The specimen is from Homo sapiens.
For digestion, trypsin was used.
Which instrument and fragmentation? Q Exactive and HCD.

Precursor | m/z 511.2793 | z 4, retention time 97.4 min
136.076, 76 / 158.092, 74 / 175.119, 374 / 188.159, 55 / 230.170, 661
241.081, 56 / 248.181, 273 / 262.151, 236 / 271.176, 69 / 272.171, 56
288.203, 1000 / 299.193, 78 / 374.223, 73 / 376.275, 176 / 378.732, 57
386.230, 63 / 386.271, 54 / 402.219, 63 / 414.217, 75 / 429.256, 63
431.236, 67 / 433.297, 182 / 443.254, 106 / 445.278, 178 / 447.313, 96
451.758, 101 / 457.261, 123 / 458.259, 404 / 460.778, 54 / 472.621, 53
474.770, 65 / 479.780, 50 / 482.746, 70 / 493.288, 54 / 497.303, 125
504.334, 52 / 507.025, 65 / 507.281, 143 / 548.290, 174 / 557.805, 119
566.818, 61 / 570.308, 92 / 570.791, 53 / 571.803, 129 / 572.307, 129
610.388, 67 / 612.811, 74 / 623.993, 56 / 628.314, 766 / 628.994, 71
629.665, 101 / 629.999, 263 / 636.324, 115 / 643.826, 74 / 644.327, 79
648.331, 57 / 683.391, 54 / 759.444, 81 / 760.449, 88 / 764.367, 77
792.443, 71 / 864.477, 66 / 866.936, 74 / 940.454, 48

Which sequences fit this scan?
[+229.1629]-RQLEEQEEALRQQR
Confidence in the match: 99%

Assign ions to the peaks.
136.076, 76 [unknown] / 158.092, 74 [y1-NH3] / 175.119, 374 [y1] / 188.159, 55 [unknown] / 230.170, 661 [cleaved tag]
241.081, 56 [unknown] / 248.181, 273 [unknown] / 262.151, 236 [unknown] / 271.176, 69 [unknown] / 272.171, 56 [unknown]
288.203, 1000 [unknown] / 299.193, 78 [unknown] / 374.223, 73 [unknown] / 376.275, 176 [unknown] / 378.732, 57 [b4++]
386.230, 63 [y6++] / 386.271, 54 [b1] / 402.219, 63 [unknown] / 414.217, 75 [unknown] / 429.256, 63 [unknown]
431.236, 67 [y3] / 433.297, 182 [unknown] / 443.254, 106 [b5++] / 445.278, 178 [unknown] / 447.313, 96 [unknown]
451.758, 101 [unknown] / 457.261, 123 [unknown] / 458.259, 404 [unknown] / 460.778, 54 [unknown] / 472.621, 53 [unknown]
474.770, 65 [unknown] / 479.780, 50 [unknown] / 482.746, 70 [unknown] / 493.288, 54 [unknown] / 497.303, 125 [b2-NH3]
504.334, 52 [unknown] / 507.025, 65 [precursor-NH3++++] / 507.281, 143 [b6++] / 548.290, 174 [unknown] / 557.805, 119 [unknown]
566.818, 61 [unknown] / 570.308, 92 [y4-NH3] / 570.791, 53 [y9-NH3++] / 571.803, 129 [b7++] / 572.307, 129 [b7++ 13C]
610.388, 67 [b3-NH3] / 612.811, 74 [unknown] / 623.993, 56 [unknown] / 628.314, 766 [unknown] / 628.994, 71 [unknown]
629.665, 101 [unknown] / 629.999, 263 [unknown] / 636.324, 115 [b8++] / 643.826, 74 [y10++] / 644.327, 79 [y10++ 13C]
648.331, 57 [unknown] / 683.391, 54 [y5-NH3] / 759.444, 81 [unknown] / 760.449, 88 [unknown] / 764.367, 77 [unknown]
792.443, 71 [unknown] / 864.477, 66 [unknown] / 866.936, 74 [unknown] / 940.454, 48 [unknown]

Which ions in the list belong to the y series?
y1, y3, y6 and y10.

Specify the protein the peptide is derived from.
Death-inducer obliterator 1 (DIDO1, Q9BTC0), residues 1491 to 1504.